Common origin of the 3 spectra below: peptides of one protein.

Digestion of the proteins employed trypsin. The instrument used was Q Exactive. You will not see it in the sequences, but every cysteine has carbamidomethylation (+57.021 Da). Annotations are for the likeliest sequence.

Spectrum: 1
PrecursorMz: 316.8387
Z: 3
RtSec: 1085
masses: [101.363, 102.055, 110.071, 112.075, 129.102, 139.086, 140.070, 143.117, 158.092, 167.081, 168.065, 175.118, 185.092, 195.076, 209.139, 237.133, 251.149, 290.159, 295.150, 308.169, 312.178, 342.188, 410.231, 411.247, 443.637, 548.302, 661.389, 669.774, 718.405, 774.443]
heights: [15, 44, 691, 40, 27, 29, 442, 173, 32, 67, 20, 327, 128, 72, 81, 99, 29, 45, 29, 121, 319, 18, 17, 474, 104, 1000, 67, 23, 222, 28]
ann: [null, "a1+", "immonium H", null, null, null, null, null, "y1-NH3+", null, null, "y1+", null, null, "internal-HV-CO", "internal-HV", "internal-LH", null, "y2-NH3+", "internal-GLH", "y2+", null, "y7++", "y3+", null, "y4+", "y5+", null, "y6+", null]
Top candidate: ETGLHVHR
Certainty: 0.99
Next best: -

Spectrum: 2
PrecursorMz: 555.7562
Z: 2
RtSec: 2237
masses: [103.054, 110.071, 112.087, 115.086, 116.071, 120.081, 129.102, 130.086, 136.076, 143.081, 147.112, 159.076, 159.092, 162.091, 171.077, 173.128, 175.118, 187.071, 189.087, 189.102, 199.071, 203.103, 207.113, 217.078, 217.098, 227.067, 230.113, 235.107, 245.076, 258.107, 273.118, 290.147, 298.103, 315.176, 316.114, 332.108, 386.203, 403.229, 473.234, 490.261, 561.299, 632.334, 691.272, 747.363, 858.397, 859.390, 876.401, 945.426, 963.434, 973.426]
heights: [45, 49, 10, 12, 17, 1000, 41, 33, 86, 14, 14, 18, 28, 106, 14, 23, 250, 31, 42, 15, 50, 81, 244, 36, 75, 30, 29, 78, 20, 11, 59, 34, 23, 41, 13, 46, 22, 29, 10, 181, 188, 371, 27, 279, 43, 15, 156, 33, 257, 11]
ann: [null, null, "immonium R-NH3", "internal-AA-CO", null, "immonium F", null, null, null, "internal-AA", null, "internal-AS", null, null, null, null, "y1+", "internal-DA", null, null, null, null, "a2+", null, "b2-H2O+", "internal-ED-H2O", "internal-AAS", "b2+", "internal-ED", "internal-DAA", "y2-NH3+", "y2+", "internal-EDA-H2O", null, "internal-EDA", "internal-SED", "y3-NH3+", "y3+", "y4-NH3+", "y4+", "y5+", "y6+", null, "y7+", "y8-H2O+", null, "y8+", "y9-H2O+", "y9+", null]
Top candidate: FSEDAASLDR
Certainty: 0.99
Next best: -

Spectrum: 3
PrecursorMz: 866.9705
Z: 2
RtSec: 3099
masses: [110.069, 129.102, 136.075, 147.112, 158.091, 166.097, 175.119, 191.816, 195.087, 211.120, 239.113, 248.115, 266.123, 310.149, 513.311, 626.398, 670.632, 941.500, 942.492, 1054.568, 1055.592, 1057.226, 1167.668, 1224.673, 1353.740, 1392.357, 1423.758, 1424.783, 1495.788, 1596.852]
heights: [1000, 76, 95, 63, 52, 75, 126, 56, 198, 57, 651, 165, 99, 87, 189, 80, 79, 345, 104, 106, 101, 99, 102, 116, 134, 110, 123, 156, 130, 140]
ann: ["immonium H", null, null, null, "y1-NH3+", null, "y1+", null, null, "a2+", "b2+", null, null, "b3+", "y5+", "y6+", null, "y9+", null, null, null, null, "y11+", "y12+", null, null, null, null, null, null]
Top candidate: HTAAQGLIGEEIPLGAR
Certainty: 0.99
Next best: -

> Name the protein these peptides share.
HD-GYP domain-containing protein (HMPREF9195_00955, A0AA87TF75, Treponema medium).

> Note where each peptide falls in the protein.
ETGLHVHR (210-217), HTAAQGLIGEEIPLGAR (336-352), FSEDAASLDR (412-421).

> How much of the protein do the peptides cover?
Of the 427 residues in the protein, the peptides cover 35, or 8%.